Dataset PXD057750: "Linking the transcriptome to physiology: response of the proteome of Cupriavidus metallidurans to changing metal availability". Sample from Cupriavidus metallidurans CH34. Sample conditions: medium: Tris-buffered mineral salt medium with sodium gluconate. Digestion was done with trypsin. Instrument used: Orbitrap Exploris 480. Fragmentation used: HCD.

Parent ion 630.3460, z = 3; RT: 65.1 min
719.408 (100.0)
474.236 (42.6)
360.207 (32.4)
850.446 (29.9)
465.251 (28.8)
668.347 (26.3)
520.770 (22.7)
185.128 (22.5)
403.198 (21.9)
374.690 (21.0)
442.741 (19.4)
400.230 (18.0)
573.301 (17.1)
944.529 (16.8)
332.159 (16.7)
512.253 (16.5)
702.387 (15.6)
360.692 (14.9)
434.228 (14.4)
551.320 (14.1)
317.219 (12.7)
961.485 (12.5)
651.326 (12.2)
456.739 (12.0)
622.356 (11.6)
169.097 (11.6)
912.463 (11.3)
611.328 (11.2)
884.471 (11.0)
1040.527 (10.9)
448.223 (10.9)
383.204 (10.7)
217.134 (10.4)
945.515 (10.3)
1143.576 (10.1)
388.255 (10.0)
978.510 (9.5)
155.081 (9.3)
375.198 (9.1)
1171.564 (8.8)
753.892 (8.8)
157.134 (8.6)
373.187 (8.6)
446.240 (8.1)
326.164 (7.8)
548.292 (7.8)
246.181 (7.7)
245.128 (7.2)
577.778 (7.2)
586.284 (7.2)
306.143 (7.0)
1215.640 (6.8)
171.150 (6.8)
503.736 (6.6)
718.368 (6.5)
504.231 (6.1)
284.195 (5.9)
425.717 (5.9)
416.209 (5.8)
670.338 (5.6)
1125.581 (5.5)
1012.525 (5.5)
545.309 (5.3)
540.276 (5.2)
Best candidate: IAVVAGYGDVGK(+57.02)GSAQALR
Confidence in the match: less likely, 35%
Other contenders: none of these, more likely than not, 65%
Precursor neutral mass: 1888.016 Da
Interpreted peaks: 157.134 a2, 185.128 b2, 284.195 b3, 702.387 y7, 718.368 y14^2+, 753.892 y15^2+, 944.529 y9, 945.515 b10, 1215.640 y12